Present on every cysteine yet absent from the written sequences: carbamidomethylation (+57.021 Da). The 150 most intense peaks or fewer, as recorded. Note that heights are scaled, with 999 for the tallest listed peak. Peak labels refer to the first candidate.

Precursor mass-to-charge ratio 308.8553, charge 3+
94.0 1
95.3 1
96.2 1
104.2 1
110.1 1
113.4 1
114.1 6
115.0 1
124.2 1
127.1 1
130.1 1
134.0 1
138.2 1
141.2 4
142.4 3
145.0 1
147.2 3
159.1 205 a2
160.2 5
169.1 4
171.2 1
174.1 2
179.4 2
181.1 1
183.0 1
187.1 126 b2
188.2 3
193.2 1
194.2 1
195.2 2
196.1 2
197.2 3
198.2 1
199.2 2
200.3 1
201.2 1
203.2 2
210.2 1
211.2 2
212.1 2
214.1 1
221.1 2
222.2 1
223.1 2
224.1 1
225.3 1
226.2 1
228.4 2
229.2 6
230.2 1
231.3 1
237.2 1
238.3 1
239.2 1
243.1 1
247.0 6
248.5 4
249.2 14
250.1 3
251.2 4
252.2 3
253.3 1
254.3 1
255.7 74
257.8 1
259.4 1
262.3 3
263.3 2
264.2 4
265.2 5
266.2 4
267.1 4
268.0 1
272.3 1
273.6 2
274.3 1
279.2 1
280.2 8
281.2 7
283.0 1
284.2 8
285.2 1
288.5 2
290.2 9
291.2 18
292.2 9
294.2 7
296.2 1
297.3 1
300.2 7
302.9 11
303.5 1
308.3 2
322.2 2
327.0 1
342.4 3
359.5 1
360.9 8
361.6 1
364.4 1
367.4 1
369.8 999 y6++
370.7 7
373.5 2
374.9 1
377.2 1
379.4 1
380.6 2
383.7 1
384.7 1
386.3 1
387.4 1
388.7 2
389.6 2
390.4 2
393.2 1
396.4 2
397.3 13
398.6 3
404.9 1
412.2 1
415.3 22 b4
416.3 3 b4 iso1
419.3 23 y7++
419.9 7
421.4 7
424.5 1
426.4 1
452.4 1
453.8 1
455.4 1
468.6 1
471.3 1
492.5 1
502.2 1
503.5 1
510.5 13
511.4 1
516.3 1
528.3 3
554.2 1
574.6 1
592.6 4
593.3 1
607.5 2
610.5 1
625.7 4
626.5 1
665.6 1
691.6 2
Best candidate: SVLDILHK, 99%
PTMs: none | Matched intensity: 76% | Source protein: 3-dehydroquinate dehydratase (aroD, P35146) | Measured neutral mass: 923.544 Da

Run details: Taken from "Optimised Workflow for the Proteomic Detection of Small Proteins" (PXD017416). Source species: Bacillus subtilis subsp. subtilis str. 168. Proteolysis: trypsin. Fragmented by CID. Low-resolution MS/MS; allow 0.5 m/z on fragment masses.